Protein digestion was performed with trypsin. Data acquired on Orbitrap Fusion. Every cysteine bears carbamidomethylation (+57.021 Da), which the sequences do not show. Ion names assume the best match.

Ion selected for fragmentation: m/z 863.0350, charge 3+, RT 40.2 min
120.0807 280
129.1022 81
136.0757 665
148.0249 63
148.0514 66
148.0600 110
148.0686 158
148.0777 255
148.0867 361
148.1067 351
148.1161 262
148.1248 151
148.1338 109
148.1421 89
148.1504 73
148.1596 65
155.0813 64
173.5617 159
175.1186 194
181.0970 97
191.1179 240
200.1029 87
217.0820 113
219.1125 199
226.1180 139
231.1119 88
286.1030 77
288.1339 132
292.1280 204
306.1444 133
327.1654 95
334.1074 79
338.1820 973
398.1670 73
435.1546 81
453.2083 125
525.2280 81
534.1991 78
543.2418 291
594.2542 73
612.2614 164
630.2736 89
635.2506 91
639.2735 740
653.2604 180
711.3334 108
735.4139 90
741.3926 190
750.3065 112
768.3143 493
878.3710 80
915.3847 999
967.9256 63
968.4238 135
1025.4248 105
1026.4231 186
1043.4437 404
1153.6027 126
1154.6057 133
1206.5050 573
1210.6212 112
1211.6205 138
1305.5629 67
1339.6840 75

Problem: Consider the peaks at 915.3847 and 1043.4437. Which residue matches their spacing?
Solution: Here the gap is 128.0590, a match for glutamine (Q) with its residue mass of 128.0586.

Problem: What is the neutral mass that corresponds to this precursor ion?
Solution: A neutral mass of 2586.083 Da follows from (m/z − 1.00728) × 3.

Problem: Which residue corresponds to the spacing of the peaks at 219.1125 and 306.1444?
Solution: They sit 87.0319 apart, and that matches serine (S) (residue mass 87.0320).

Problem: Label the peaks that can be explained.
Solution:
175.1186  y1 +R
338.1820  y2 +Y
453.2083  y3 +D
639.2735  y5 +GE
768.3143  y6 +E
915.3847  y7 +F
1043.4437  y8 +Q
1206.5050  y9 +Y
1305.5629  y10 +V
967.9256  y17++
219.1125  b2 +AF
306.1444  b3 +S
653.2604  b6 +MDT
750.3065  b7 +P
878.3710  b9 +GA
1025.4248  y8-H2O
1026.4231  y8-NH3
288.1339  b3-H2O
534.1991  b5-H2O
635.2506  b6-H2O
191.1179  a2
155.0813  internal-PG
217.0820  internal-DT
226.1180  internal-PGA
292.1280  internal-YQ
327.1654  internal-TPGA
334.1074  internal-SMD
435.1546  internal-SMDT
543.2418  internal-PGATTD
120.0807  immonium F
136.0757  immonium Y
968.4238  y17++ isotope

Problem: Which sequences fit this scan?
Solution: AFSMDTPGATTDSVYQFEGEDYR 0.99

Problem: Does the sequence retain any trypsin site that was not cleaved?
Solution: Missed sites: 0.

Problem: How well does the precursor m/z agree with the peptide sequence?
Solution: Calculated m/z: 863.0358; error: -1.0 ppm.

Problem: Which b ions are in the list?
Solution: b2, b3, b6, b7 and b9.